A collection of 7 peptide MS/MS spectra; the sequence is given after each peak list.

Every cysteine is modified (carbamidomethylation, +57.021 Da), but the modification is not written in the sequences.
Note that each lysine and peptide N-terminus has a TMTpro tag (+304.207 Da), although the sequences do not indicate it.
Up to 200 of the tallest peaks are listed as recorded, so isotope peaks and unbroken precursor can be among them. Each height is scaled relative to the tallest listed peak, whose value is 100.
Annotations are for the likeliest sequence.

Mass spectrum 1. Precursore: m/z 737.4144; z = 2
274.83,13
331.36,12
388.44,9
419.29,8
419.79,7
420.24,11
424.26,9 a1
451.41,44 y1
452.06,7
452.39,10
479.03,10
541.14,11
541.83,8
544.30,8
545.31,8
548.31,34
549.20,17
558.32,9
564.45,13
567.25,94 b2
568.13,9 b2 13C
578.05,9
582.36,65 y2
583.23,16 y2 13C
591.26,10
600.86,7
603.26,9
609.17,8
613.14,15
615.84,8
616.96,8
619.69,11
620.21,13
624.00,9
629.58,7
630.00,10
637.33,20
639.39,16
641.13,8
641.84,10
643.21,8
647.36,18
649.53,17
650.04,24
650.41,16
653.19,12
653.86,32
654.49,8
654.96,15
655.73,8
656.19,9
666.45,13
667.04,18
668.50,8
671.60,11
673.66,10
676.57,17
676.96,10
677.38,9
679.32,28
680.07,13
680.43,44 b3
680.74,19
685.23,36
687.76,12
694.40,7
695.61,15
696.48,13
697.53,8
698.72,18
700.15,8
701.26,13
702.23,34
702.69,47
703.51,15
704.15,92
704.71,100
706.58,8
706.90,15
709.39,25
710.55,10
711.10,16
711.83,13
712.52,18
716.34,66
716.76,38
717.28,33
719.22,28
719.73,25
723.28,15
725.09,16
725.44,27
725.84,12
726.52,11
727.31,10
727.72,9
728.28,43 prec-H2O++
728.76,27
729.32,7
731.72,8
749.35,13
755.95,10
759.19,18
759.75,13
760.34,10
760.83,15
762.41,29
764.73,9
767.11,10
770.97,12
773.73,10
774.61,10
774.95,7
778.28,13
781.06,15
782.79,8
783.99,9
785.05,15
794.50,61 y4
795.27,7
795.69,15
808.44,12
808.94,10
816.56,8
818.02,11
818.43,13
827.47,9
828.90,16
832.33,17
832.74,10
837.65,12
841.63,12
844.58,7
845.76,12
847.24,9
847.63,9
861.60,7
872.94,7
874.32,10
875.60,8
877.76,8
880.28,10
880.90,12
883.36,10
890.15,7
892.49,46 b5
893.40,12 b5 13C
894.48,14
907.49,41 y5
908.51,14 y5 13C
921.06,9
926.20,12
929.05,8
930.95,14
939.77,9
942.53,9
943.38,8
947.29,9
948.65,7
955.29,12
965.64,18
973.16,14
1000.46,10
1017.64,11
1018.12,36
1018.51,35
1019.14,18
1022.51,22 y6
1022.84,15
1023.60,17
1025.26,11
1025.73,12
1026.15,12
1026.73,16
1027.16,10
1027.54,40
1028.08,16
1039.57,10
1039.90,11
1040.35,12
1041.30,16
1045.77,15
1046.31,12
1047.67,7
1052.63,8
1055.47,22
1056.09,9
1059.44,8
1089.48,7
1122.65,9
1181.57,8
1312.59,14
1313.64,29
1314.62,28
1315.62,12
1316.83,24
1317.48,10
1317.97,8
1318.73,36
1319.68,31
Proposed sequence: FDLPDMK
Certainty: highly likely, 95%
Modified residues: only the fixed ones
Formula: C55[13C]14H110N10[15N]4O18S
Precursor mass error: -3.5 ppm
Bonds covered: 5 of 6
Protein match: Interferon-induced, double-stranded RNA-activated protein kinase (EIF2AK2, P19525)
Residues: 247-253
Species: Homo sapiens
Observed mass: 1472.814 Da

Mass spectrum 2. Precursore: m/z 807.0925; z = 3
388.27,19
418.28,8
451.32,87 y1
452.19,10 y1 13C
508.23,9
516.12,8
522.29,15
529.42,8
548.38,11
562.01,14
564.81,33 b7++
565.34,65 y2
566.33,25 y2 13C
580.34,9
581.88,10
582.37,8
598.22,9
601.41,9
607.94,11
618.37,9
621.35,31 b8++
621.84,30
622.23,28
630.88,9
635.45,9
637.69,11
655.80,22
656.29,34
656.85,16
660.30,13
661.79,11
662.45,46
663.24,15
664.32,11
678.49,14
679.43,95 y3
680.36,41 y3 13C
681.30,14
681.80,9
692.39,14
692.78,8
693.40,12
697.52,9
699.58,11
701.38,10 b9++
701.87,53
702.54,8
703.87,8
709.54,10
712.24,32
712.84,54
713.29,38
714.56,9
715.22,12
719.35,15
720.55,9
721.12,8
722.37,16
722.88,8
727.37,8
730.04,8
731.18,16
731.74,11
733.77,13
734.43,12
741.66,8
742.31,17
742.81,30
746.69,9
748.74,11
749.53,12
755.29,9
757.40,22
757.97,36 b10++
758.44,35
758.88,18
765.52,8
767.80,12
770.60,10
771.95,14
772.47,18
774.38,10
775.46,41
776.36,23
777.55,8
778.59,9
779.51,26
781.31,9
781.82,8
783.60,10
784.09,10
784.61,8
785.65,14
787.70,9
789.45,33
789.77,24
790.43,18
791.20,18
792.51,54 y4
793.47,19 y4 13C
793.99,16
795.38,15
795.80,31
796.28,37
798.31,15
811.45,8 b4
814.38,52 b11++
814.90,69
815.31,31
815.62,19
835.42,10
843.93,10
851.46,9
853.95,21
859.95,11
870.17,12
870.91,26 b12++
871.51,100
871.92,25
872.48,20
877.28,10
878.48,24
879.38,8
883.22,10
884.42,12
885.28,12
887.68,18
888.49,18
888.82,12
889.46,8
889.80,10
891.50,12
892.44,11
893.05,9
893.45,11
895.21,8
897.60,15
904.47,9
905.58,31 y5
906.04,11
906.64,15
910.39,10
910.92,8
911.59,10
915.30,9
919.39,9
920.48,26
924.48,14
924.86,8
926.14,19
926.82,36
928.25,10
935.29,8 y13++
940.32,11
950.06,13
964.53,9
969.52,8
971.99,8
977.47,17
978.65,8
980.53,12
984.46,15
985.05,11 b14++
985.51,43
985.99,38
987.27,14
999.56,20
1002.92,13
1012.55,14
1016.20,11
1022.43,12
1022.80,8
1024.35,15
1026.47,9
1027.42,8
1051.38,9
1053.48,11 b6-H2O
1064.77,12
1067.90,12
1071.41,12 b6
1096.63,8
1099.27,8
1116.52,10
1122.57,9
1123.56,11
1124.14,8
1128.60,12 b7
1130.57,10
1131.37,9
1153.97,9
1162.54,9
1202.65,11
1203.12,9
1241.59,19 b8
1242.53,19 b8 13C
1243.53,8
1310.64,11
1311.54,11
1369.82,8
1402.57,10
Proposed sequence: MDYPEMGLCIIINNK
Certainty: almost certain, 99%
Modified residues: only the fixed ones
Formula: C94[13C]14H177N21[15N]4O30S3
Precursor mass error: -2.1 ppm
Bonds covered: 11 of 14
Protein match: Caspase-3 (CASP3, P42574)
Residues: 39-53
Species: Homo sapiens
Observed mass: 2418.256 Da

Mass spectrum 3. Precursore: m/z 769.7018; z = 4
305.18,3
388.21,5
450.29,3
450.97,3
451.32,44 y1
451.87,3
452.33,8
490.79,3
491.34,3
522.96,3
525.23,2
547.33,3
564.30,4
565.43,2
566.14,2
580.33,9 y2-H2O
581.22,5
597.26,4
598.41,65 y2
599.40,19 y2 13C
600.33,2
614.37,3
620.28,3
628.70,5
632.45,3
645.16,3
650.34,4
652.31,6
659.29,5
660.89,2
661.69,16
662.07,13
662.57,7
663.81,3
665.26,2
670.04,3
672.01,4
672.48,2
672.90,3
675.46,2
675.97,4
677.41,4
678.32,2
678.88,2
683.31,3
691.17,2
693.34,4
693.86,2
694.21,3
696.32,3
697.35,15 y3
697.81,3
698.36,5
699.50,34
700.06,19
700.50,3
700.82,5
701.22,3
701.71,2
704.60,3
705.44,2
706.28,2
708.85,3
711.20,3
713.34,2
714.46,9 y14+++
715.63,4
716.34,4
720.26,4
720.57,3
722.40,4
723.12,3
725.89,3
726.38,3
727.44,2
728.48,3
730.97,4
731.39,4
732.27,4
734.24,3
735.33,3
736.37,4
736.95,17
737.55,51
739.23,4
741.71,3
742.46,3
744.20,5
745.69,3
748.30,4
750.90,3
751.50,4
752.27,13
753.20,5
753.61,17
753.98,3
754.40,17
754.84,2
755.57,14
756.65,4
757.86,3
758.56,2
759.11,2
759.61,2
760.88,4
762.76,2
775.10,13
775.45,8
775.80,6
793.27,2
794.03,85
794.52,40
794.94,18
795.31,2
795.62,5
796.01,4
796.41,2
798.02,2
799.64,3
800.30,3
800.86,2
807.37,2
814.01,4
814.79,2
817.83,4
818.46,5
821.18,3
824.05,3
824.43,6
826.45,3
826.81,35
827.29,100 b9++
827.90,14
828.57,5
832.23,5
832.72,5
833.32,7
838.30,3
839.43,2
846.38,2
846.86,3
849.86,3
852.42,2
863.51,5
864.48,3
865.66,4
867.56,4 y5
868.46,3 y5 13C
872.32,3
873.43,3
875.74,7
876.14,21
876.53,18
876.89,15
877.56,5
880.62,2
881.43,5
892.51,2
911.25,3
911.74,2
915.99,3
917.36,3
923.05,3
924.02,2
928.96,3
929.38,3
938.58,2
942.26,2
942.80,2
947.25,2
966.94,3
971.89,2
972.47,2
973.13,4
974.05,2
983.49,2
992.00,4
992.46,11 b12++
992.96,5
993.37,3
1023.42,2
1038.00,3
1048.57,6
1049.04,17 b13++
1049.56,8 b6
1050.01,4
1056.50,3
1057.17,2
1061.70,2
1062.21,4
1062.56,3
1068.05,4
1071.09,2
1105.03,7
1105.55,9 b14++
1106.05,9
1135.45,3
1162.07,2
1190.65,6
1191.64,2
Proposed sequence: QVQEFLKDGDDVIIIGVFK
Certainty: almost certain, 99%
Modified residues: only the fixed ones
Formula: C124[13C]21H234N26[15N]6O39
Precursor mass error: -1.8 ppm
Bonds covered: 9 of 18
Protein match: Protein disulfide-isomerase A4 (PDIA4, P13667)
Residues: 295-313
Species: Homo sapiens
Observed mass: 3074.778 Da

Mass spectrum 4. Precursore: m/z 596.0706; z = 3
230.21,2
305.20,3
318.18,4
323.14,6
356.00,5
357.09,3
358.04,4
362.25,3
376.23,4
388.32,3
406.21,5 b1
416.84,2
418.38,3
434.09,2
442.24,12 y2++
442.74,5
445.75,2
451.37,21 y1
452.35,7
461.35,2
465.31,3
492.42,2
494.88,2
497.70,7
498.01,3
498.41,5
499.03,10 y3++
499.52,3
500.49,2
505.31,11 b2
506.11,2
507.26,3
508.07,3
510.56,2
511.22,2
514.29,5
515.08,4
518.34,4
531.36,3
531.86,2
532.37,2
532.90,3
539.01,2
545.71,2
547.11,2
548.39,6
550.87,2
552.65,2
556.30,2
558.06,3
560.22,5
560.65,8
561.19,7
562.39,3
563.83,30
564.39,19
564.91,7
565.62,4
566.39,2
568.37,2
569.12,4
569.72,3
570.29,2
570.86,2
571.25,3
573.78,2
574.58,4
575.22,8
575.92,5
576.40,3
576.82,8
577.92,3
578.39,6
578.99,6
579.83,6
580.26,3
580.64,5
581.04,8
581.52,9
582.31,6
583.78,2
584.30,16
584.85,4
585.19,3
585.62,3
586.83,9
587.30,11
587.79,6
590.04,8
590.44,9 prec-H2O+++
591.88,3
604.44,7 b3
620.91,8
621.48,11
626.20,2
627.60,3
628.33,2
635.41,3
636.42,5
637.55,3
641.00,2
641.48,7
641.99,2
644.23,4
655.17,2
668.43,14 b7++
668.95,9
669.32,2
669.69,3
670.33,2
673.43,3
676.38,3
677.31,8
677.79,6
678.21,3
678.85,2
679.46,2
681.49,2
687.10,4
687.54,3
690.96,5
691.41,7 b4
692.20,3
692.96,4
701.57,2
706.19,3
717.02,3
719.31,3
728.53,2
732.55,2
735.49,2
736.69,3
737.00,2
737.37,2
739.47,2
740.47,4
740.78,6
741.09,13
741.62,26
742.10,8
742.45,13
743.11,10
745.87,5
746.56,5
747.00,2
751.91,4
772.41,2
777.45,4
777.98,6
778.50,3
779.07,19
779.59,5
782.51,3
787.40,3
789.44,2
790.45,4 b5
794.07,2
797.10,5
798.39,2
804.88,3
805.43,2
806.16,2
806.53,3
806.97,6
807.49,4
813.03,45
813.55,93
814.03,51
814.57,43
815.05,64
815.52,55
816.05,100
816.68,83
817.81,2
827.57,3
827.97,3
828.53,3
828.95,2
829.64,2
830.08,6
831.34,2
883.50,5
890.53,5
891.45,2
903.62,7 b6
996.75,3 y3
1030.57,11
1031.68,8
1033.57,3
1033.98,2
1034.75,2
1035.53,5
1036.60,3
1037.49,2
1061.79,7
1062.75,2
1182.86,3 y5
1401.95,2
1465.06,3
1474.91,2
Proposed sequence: TVVSVLKK
Certainty: highly likely, 90%
Modified residues: only the fixed ones
Formula: C64[13C]21H151N13[15N]6O20
Precursor mass error: -0.5 ppm
Bonds covered: 7 of 7
Protein match: Polypeptide N-acetylgalactosaminyltransferase 2 (GALNT2, Q10471)
Residues: 155-162
Species: Homo sapiens
Observed mass: 1785.190 Da

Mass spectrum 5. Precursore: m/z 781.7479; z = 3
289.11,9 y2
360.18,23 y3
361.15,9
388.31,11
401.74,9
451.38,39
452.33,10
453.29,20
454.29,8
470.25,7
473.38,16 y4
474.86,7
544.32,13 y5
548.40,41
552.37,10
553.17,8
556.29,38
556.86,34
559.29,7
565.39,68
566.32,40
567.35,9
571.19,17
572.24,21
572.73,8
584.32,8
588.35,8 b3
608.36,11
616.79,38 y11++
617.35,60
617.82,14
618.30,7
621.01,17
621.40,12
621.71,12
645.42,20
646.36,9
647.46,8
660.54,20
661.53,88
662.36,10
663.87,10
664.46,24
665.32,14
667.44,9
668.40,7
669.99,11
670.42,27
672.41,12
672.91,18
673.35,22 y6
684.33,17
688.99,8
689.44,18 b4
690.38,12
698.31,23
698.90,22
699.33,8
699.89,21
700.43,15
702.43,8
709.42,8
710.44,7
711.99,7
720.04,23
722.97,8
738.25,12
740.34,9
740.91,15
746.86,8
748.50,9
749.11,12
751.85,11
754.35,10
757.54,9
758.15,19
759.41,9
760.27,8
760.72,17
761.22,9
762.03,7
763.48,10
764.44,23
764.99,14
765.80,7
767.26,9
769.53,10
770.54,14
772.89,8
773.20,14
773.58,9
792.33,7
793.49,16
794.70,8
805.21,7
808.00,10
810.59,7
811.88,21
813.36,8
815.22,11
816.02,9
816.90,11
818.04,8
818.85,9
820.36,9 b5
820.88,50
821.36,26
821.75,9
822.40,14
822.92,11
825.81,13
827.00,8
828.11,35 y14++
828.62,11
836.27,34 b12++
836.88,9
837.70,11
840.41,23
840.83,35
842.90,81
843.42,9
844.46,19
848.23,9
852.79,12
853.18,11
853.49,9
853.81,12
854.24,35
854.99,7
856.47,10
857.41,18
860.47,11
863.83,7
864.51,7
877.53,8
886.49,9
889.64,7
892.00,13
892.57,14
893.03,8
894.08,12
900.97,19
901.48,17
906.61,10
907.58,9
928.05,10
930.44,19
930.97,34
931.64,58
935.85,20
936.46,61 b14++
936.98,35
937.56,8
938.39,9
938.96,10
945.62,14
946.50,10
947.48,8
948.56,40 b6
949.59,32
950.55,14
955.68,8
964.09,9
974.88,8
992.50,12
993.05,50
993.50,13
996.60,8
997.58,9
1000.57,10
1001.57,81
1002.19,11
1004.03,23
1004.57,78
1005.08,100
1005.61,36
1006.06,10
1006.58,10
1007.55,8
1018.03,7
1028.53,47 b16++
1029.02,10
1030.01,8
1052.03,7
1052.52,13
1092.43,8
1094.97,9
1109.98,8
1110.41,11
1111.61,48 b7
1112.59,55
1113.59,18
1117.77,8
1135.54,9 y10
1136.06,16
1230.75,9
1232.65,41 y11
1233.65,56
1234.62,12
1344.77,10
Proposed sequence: LGLTMQYPEGYLEALANR
Certainty: highly likely, 90%
Modified residues: only the fixed ones
Formula: C99[13C]7H168N24[15N]2O31S
Precursor mass error: -2.0 ppm
Bonds covered: 11 of 17
Protein match: E3 ubiquitin-protein ligase UHRF1 (UHRF1, Q96T88)
Residues: 601-618
Species: Homo sapiens
Observed mass: 2342.222 Da

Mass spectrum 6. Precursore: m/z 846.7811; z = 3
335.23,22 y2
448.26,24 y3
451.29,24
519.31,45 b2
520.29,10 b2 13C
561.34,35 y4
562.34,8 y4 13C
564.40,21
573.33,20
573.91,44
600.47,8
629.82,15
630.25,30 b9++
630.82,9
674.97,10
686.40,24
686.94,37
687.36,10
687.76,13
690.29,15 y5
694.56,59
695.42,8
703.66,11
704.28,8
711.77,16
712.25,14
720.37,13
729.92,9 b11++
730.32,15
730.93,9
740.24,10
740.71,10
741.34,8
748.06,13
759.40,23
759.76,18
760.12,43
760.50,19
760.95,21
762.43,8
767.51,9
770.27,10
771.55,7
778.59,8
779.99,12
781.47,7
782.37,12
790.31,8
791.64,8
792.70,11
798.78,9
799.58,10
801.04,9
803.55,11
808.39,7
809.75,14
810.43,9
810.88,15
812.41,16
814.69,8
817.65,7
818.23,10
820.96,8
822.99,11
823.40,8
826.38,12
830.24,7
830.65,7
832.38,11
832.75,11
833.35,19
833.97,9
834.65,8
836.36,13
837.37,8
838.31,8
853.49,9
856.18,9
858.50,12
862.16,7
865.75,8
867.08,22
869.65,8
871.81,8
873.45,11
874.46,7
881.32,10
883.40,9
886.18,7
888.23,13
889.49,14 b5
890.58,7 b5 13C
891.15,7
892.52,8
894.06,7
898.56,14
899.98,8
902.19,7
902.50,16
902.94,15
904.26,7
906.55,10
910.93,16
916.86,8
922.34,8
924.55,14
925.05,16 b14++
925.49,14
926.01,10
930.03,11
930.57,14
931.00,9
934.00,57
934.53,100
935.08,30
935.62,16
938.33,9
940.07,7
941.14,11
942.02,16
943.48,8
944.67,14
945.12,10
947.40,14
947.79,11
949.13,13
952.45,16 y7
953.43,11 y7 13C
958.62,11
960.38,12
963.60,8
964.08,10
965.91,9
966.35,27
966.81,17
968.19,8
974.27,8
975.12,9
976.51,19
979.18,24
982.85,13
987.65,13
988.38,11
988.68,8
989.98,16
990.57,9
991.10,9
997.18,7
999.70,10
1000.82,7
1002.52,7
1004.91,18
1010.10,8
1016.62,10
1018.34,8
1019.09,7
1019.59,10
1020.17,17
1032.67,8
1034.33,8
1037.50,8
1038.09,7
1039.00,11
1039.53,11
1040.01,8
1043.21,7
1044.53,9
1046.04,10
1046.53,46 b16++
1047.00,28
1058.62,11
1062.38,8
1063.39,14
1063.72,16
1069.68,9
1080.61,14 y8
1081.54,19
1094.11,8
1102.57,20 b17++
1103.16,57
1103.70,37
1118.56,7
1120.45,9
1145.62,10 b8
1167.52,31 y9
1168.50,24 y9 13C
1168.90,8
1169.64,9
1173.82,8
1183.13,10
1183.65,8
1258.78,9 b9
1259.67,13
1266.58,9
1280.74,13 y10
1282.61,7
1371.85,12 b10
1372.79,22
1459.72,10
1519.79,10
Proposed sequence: TLPSWGQALLSQDFELLCR
Certainty: almost certain, 99%
Modified residues: only the fixed ones
Formula: C108[13C]7H181N27[15N]2O33S
Precursor mass error: -2.3 ppm
Bonds covered: 11 of 18
Protein match: Melanotransferrin (MELTF, P08582)
Residues: 240-258
Species: Homo sapiens
Observed mass: 2537.321 Da

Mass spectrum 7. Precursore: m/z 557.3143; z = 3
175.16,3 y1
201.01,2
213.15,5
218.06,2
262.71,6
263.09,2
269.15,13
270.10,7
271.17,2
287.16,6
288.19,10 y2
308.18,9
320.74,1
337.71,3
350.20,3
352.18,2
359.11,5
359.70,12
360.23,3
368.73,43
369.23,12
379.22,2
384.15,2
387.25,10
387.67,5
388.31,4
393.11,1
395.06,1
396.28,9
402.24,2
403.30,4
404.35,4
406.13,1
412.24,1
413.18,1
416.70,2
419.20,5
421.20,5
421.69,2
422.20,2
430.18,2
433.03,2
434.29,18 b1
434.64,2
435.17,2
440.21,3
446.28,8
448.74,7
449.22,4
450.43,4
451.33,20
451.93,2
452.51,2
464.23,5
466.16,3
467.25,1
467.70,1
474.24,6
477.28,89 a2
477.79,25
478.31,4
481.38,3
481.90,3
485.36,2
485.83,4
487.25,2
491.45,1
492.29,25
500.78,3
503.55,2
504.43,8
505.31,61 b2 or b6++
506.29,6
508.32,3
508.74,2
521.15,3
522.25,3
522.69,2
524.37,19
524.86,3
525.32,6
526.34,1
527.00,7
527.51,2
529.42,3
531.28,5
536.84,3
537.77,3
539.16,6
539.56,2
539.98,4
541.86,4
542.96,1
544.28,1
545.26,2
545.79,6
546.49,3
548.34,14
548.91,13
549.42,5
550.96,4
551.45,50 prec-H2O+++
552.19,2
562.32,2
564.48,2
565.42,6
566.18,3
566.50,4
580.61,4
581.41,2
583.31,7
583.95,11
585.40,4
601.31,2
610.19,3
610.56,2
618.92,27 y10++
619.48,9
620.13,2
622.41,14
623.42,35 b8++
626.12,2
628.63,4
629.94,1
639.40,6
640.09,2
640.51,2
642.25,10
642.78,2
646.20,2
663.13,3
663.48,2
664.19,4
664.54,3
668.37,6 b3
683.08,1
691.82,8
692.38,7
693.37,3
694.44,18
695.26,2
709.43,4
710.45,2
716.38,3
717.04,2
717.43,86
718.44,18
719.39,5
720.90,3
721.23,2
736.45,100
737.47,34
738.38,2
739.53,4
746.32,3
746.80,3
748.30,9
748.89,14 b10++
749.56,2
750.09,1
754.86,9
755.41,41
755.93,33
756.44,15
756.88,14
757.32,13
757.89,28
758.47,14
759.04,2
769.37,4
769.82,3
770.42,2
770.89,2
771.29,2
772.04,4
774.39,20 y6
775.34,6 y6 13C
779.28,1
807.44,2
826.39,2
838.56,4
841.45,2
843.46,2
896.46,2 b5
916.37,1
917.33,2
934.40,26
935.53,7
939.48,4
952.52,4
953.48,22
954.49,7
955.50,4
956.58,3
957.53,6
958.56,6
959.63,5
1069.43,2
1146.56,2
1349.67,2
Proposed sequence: EAYVELVHHIR
Certainty: highly likely, 90%
Modified residues: only the fixed ones
Formula: C70[13C]7H121N19[15N]2O20
Precursor mass error: -3.7 ppm
Bonds covered: 6 of 10
Protein match: Mitochondrial tRNA methylthiotransferase CDK5RAP1 (CDK5RAP1, Q96SZ6)
Residues: 420-430
Species: Homo sapiens
Observed mass: 1668.921 Da

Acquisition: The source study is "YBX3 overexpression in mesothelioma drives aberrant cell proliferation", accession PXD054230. Source species: Homo sapiens. Sample conditions: material: cultured cells; mixed conditions: mesothelioma patient-derived cell lines 7T, 8T, 13T and healthy primary control cells. Enzyme used for proteolysis: trypsin. How were the spectra acquired? On Orbitrap Fusion Lumos, using CID. The fragment scans are low resolution (about ±0.5 m/z).